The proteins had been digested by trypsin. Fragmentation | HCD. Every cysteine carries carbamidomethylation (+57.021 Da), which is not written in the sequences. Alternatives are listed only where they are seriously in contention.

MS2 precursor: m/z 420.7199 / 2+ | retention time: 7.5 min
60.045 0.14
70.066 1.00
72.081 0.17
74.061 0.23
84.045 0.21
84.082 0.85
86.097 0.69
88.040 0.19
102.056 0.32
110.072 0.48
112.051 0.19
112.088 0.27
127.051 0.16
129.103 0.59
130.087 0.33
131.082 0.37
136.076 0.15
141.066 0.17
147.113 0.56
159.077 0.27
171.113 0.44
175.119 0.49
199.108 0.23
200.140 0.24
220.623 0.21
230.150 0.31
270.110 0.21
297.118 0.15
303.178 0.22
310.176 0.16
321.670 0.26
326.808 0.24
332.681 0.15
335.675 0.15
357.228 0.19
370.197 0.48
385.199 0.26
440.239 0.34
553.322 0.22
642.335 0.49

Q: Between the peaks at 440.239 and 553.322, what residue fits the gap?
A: The interval measures 113.083 and matches leucine or isoleucine (L/I), residue mass 113.084.

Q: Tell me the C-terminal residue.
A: R = arginine.

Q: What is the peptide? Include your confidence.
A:
* ASELHQR (99%)

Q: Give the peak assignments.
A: 175.119 y1, 303.178 y2, 440.239 y3, 553.322 y4, 385.199 y6++, 159.077 b2, 332.681 y5-H2O++, 141.066 b2-H2O, 270.110 b3-H2O, 131.082 a2, 60.045 S immonium, 84.045 E-H2O immonium, 86.097 L/I immonium, 102.056 E immonium, 110.072 H immonium, 112.088 R-NH3 immonium

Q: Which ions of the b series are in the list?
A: b2.